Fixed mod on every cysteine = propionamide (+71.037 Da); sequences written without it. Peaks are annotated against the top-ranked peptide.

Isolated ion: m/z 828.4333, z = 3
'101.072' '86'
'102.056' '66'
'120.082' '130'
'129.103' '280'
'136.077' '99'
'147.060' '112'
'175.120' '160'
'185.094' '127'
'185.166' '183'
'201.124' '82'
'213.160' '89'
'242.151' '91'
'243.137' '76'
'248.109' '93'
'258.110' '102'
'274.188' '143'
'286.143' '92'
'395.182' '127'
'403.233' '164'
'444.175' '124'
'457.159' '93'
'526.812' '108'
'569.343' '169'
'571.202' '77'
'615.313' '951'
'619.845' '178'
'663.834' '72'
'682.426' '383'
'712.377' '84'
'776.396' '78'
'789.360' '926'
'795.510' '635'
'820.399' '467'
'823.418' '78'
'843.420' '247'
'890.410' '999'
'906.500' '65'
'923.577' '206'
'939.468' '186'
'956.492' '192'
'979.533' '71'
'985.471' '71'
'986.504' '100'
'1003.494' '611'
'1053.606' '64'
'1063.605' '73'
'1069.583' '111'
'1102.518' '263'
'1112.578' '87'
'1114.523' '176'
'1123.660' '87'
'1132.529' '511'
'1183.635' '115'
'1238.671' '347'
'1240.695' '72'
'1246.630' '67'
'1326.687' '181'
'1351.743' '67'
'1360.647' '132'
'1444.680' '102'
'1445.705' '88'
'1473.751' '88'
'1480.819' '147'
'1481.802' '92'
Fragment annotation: 175.120 y1 | 274.188 y2 | 403.233 y3 | 615.313 y5 | 789.360 y6 | 395.182 y6 2+ | 890.410 y7 | 1003.494 y8 | 1132.529 y9 | 1360.647 y11 | 569.343 b6 | 682.426 b7 | 795.510 b8 | 923.577 b9 | 526.812 b10 2+ | 1123.660 b11 | 1238.671 b12 | 619.845 b12 2+ | 1480.819 b14 | 985.471 y8-H2O | 1114.523 y9-H2O | 242.151 IQ internal | 243.137 LE internal | 258.110 QE internal | 444.175 QEAD internal | 101.072 immonium Q | 102.056 immonium E
Leading candidate: KVNGGLLIQEADLELTCPDEVR
Reliability: secure
Next best: none
Molecular formula: C106H179N29O37S; Calculated monoisotopic mass: 2482.2737 Da; Mass error: +1.7 ppm; Matched intensity: 63%; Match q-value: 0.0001; Protein match: Bifunctional purine biosynthesis protein PurH (purH, A0A1M6IV41); Location: 365-386; Measured neutral mass: 2482.278 Da

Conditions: This one is from Desulfofundulus sp. TPOSR. Proteins were digested with trypsin. Mass spectrometer Orbitrap Exploris 480, fragmentation HCD.